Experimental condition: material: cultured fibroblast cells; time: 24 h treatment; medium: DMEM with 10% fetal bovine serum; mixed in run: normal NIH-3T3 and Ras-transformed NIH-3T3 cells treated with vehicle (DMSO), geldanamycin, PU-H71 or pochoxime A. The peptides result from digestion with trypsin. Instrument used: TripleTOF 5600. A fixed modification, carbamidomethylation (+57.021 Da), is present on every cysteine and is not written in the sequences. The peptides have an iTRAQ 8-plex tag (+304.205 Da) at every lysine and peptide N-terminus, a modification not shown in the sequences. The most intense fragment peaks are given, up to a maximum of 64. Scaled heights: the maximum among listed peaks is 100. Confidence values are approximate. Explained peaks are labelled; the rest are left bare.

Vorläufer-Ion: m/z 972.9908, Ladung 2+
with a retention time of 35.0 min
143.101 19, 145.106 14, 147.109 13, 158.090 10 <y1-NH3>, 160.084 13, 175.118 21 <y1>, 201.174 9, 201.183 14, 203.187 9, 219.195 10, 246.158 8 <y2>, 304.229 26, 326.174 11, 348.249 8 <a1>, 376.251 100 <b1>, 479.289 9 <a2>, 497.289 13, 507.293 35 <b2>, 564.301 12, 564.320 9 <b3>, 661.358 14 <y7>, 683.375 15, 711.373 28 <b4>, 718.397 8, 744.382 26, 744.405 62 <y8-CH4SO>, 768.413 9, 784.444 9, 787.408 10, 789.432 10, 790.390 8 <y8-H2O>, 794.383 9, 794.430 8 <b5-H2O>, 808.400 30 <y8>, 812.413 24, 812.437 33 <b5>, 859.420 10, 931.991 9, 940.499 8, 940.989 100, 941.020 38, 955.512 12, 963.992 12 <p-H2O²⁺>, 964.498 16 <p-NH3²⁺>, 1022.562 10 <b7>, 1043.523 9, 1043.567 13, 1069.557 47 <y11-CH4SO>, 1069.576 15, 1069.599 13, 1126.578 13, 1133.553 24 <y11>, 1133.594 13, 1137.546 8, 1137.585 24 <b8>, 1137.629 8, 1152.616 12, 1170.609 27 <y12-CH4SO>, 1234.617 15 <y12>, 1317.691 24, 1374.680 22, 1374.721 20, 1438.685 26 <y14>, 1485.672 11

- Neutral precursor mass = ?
  1943.967 Da, from (m/z − 1.00728) × 2.

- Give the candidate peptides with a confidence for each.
  - AMGFTPLDM(+15.99)GSLASAR: 99%

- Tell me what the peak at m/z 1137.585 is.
  m/z 1137.585 is labelled b8, which refers to the first 8 residues (AMGFTPLD), charge 1+.

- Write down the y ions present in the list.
  y1, y2, y7, y8, y11, y12 and y14.

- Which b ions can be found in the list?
  b1, b2, b3, b4, b5, b7 and b8.

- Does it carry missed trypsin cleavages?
  No missed sites.